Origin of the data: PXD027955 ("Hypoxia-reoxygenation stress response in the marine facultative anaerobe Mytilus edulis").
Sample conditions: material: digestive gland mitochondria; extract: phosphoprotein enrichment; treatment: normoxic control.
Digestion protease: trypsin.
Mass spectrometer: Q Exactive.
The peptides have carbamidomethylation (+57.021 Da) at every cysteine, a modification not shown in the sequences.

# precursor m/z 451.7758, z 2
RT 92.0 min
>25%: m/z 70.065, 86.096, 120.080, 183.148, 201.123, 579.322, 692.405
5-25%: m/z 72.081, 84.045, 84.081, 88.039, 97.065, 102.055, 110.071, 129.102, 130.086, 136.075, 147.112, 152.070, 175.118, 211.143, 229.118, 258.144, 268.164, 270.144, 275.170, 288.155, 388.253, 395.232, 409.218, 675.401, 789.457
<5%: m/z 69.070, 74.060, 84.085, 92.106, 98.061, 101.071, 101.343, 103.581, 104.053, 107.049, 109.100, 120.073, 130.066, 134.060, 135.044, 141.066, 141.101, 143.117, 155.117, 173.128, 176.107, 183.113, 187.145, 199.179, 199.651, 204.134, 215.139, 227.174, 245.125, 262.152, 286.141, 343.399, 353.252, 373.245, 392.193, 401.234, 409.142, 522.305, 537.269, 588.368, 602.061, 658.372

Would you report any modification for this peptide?
The answer is no.

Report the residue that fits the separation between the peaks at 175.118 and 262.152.
The spacing of 87.034 matches serine (S), whose residue mass is 87.032.

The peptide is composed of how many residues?
8 amino acid residues.

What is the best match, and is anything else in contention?
IPLGIFSR [firm]

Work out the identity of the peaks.
y1 175.12 | y2 262.15 | y3 409.22 | y4 522.31 | y5 579.32 | y6 692.41 | y7 789.46 | y7^2+ 395.23 | b2 211.14 | y2-17 245.13 | y3-17 392.19 | a2 183.15 | internal-PLG 268.16 | imm P 70.07 | imm L/I 86.10 | imm F 120.08

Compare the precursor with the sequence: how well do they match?
Referenced to the computed m/z of 451.7765, the error is -1.6 ppm.

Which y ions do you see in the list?
y1, y2, y3, y4, y5, y6 and y7.

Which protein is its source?
Leucine-rich repeat protein soc-2 homolog (MEDL_48890, A0A8S3U0Z1), residues 410 to 417.